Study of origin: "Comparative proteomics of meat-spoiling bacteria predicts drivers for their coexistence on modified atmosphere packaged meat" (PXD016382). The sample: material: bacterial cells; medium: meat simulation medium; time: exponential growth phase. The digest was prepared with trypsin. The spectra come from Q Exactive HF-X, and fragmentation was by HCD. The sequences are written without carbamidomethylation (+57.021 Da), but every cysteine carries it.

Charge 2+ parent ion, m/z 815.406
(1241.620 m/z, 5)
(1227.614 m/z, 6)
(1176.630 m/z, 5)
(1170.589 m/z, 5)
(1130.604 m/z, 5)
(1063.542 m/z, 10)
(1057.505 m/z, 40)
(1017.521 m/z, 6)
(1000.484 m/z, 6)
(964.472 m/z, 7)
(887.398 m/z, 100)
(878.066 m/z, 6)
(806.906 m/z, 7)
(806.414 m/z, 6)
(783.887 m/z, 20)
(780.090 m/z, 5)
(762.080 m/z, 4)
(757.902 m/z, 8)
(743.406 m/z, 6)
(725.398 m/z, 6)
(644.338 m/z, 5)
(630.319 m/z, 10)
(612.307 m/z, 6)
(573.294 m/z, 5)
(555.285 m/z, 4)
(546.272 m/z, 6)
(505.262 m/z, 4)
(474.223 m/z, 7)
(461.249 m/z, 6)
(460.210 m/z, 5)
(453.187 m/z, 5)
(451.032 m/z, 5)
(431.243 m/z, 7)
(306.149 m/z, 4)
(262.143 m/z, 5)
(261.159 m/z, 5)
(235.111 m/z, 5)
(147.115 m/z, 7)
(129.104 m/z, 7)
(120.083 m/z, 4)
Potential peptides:
1) VSDTGIGIPEDDQQR - 0.90
Modifications: none
Theoretical neutral mass: 1628.7642 Da
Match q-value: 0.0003
Fragment annotation:
431.243	y3
546.272	y4
887.398	y7
1000.484	y8
1057.505	y9
1170.589	y10
1227.614	y11
460.210	b5
573.294	b6
630.319	b7
743.406	b8
555.285	b6-H2O
612.307	b7-H2O
725.398	b8-H2O